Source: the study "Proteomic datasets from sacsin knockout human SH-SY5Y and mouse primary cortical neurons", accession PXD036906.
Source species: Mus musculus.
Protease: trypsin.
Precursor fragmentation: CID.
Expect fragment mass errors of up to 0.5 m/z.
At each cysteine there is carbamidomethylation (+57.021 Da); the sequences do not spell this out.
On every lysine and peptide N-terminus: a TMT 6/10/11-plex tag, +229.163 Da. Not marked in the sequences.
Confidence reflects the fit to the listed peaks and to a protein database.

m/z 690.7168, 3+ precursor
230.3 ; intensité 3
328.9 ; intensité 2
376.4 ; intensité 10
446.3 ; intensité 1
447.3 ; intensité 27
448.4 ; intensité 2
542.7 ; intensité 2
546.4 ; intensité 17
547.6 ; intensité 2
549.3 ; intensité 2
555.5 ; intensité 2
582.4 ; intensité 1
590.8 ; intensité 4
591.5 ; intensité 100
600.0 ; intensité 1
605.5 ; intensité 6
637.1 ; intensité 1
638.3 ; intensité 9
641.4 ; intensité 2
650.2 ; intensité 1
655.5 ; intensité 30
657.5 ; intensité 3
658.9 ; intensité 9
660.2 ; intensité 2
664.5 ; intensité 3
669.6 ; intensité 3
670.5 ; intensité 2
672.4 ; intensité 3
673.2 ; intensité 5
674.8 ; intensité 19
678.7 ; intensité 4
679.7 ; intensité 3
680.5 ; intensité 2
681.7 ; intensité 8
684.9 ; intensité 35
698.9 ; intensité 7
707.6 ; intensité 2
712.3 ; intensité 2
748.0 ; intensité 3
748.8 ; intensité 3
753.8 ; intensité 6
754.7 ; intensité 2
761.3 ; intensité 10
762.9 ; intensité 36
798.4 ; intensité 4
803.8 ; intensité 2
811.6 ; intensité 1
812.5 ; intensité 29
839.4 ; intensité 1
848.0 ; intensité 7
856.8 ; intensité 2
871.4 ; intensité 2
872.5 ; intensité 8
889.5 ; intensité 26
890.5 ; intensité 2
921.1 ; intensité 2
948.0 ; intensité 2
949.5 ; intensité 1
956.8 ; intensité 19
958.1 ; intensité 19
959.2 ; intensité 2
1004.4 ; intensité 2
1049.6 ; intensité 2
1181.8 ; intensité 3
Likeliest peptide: YRYPGSLDQSQVAK [99%]
Mods: only the fixed ones; Matched intensity: 66%; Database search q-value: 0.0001; Protein's organism: Mus musculus; Order not shown by the fragments: Y1-D8
Peak labels: 376.4 = y1; 447.3 = y2; 546.4 = y3; 889.5 = y6; 1181.8 = b8; 591.5 = b8++; 655.5 = b9++; 698.9 = b10++; 762.9 = b11++; 812.5 = b12++; 848.0 = b13++; 872.5 = y6-NH3; 761.3 = y5 or y12++; 684.9 = precursor-H2O+++; 448.4 = y2 iso1; 547.6 = y3 iso1; 890.5 = y6 iso1